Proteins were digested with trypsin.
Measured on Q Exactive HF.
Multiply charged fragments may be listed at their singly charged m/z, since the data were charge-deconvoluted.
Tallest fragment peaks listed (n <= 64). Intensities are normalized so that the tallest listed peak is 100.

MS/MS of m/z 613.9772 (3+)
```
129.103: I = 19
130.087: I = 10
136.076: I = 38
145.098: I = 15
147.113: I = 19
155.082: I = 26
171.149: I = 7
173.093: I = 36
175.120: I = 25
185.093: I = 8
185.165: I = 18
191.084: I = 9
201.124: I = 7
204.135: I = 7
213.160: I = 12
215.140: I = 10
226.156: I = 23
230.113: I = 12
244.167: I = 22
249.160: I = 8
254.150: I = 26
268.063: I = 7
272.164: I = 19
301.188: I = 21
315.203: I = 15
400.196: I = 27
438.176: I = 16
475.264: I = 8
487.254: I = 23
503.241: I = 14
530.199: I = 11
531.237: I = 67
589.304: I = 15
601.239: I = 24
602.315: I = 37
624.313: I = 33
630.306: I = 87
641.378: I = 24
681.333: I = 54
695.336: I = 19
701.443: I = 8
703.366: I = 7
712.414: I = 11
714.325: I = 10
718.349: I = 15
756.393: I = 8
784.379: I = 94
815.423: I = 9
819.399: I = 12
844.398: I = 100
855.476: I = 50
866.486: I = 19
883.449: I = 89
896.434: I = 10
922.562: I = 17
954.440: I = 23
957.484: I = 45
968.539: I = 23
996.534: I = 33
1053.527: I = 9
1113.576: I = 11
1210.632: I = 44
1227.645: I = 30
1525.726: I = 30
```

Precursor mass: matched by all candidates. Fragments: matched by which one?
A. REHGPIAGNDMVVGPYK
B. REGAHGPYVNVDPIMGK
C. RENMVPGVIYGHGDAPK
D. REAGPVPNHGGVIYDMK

(C)
Matched b and y ions stand at 1 for A, 2 for B, 17 for C and 1 for D.

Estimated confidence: 99%
Labelled peaks:
mz,ion
147.113,y1 +K
244.167,y2 +P
315.203,y3 +A
487.254,y5 +GD
624.313,y6 +H
681.333,y7 +G
844.398,y8 +Y
957.484,y9 +I
1113.576,y11 +GV
1210.632,y12 +P
400.196,b3 +REN
531.237,b4 +M
630.306,b5 +V
784.379,b7 +PG
883.449,b8 +V
996.534,b9 +I
1525.726,b14
129.103,y1-H2O
130.087,y1-NH3
226.156,y2-H2O
503.241,a4
602.315,a5
968.539,a9
155.082,internal PG
185.165,internal VI-CO
213.160,internal VI
254.150,internal VPG
136.076,Y immonium